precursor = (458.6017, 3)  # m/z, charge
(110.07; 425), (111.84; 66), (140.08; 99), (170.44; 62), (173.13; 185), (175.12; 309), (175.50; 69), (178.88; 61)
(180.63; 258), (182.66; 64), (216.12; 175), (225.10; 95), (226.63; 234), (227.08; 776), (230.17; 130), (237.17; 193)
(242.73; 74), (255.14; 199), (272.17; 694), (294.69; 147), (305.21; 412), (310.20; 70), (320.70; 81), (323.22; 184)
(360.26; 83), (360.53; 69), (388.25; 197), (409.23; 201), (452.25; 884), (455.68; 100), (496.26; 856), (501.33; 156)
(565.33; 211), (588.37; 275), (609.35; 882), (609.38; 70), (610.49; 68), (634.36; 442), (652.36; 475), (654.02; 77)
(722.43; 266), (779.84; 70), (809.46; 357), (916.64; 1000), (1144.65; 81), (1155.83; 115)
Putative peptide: [TMTpro]-M[Oxidation]LSLLSHPR (prob. 99%)
Chemical formula: C54[13C]7H105N15[15N]2O16S | Precursor error: +0.8 ppm | Cleavages seen: 8 of 8 | Order not shown by the fragments: none
Labelled peaks: imm(H) (110.07), y1 (175.12), int. SH (225.10), y2-NH3 (255.14), y2 (272.17), cleaved tag (305.21), y3 (409.23), b1 (452.25), y4 (496.26), b2-CH4SO (501.33), b2 (565.33), b3-CH4SO (588.37), y5 (609.35), b3-H2O (634.36), b3 (652.36), y6 (722.43), y7 (809.46)

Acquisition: Digestion of the proteins employed trypsin. Acquisition was done on Orbitrap Exploris 480. The peak lists were processed by MaxQuant, which moves fragments of known charge to their 1+ m/z.